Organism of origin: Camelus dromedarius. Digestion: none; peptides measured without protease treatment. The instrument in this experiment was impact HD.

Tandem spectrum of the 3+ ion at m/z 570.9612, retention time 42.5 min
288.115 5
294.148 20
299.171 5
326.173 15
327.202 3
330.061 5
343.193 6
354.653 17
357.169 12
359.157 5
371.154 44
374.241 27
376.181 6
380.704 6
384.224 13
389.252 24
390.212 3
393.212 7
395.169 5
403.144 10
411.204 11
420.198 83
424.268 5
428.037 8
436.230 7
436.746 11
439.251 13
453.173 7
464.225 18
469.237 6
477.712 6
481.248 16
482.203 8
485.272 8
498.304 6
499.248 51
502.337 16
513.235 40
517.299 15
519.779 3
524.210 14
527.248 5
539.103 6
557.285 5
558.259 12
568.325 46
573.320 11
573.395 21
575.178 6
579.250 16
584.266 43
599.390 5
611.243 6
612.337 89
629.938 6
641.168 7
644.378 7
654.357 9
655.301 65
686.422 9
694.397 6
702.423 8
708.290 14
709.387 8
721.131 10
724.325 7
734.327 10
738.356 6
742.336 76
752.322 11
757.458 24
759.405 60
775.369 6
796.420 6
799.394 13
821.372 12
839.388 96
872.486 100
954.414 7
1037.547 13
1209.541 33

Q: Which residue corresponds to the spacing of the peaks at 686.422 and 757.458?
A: The step is 71.036; alanine (A) has residue mass 71.037 and matches it.

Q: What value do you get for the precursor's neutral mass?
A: A neutral mass of 1709.862 Da follows from (m/z − 1.00728) × 3.

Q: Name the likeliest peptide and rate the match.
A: IFIKPSADPSAAHDEL, confident

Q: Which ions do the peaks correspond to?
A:
| m/z | ion |
|---|---|
| 584.266 | y5 |
| 655.301 | y6 |
| 742.336 | y7 |
| 839.388 | y8 |
| 420.198 | y8^2 |
| 954.414 | y9 |
| 477.712 | y9^2 |
| 1209.541 | y12 |
| 799.394 | y15^2 |
| 374.241 | b3 |
| 502.337 | b4 |
| 599.390 | b5 |
| 686.422 | b6 |
| 757.458 | b7 |
| 872.486 | b8 |
| 436.746 | b8^2 |
| 485.272 | b9^2 |
| 724.325 | y7-H2O |
| 821.372 | y8-H2O |
| 519.779 | b10-H2O^2 |
| 371.154 | int(PSAD) |
| 384.224 | int(KPSA) |
| 389.252 | int(FIK) |
| 395.169 | int(AAHD) |
| 453.173 | int(AHDE) |
| 464.225 | int(PSAAH) |
| 579.250 | int(PSAAHD) |

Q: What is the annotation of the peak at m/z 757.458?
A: The peak at m/z 757.458 belongs to b7, i.e. the first 7 residues (IFIKPSA), charge 1+.

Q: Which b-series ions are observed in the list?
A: b3, b4, b5, b6, b7, b8 and b9.

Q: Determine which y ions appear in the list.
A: y5, y6, y7, y8, y9, y12 and y15.

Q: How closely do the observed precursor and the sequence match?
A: m/z (calc) = 570.9614; error = -0.4 ppm.